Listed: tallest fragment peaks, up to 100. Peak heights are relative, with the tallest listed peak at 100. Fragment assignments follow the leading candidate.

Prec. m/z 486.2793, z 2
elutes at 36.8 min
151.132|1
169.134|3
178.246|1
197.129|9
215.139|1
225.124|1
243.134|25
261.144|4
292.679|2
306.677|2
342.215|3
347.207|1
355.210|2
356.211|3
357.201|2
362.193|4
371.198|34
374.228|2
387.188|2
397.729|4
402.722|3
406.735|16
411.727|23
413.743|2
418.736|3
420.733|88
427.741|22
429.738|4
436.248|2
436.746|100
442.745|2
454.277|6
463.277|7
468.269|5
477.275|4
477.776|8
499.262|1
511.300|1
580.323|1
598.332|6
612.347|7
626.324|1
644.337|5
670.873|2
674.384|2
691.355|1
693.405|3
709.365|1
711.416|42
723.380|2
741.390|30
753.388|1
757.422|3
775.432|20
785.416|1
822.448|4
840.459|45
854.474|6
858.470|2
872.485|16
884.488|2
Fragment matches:
- y8^2, 436.75
- b8^2, 420.73
- b8, 840.46
- b7, 711.42
- y2-H2O, 243.13
- b8-H2O^2, 411.73
- y8-H2O^2, 427.74
- y7, 775.43
- y8, 872.49
- b2, 197.13
- PTRGSL internal, 612.35
- b6, 598.33
- b4, 454.28
- y8-H2O, 854.47
- b8-H2O, 822.45
- p-H2O^2, 477.28
- y2, 261.14
- y7-H2O, 757.42
- a2, 169.13
- b7^2, 356.21
- b7-H2O, 693.41
- y6, 674.38
- PTR internal, 355.21
- y3, 374.23
- GSLE internal, 387.19
- b6-H2O, 580.32
- b5, 511.30
- PTRGS internal, 499.26
- b7-H2O^2, 347.21
Assignment: VPTRGSLEL
Match probability: 99%
Next best: -
Modified residues: none
Molecular formula: C42H74N12O14
Bond coverage: 8 of 8
Organism: Homo sapiens

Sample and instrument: The specimen is from Homo sapiens. Recorded for this sample: material: CD34-enriched hematopoietic progenitor cells from mobilized blood; clinical group: benign (no hematological malignancy); extract: HLA class I peptides (W6/32 immunoaffinity); method: nano-LC-MS/MS, Orbitrap Fusion Lumos, CID, positive. There was no protease digestion in this experiment. The experiment used CID for fragmentation.